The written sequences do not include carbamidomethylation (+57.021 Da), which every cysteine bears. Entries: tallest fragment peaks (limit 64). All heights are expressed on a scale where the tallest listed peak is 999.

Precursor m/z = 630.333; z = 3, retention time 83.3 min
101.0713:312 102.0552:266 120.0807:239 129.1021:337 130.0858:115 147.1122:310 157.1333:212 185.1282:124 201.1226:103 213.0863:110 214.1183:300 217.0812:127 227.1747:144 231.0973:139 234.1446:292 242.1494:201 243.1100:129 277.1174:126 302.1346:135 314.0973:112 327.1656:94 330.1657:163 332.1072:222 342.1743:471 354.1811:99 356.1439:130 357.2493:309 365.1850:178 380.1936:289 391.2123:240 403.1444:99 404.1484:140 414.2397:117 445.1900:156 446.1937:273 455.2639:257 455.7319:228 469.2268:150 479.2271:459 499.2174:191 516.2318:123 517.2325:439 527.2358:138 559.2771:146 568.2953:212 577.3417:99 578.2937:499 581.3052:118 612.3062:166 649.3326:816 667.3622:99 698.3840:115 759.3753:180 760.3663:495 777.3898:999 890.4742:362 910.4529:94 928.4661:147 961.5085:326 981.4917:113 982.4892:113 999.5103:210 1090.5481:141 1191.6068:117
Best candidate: VNQIGSVTEAIQAVNMSK [0.99]
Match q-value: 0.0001
Fragment annotation: 101.07 [immonium Q], 102.06 [immonium E], 129.10 [y1-H2O], 130.09 [y1-NH3], 147.11 [y1], 157.13 [internal AI-CO], 185.13 [internal AI], 201.12 [internal VT], 213.09 [internal TE-H2O], 214.12 [b2], 231.10 [internal TE], 234.14 [y2], 242.15 [internal QI], 243.11 [internal NQ], 302.13 [internal TEA], 330.17 [internal VTE], 342.17 [b3], 365.19 [y3], 380.19 [y7-H2O++], 455.26 [b4], 479.23 [y4], 578.29 [y5], 581.31 [b6-H2O], 649.33 [y6], 698.38 [b7], 759.38 [y7-H2O], 760.37 [y7-NH3], 777.39 [y7], 890.47 [y8], 910.45 [b9-H2O], 928.47 [b9], 961.51 [y9], 981.49 [b10-H2O], 982.49 [b10-NH3], 999.51 [b10], 1090.55 [y10], 1191.61 [y11]

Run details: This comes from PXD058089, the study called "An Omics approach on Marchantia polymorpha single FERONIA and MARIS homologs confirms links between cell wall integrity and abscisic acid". The sample material stems from Marchantia polymorpha. Recorded for this sample: run type: fraction series; material: thallus with rhizoids; pooled conditions: Tak-1, Tak-2, Mpfer-1, Mpmri-1; extract: strong cation exchange fractionation; fraction: SCX fraction 6. Peptides were generated by digestion with trypsin. Data were collected with HCD fragmentation on Q Exactive Plus.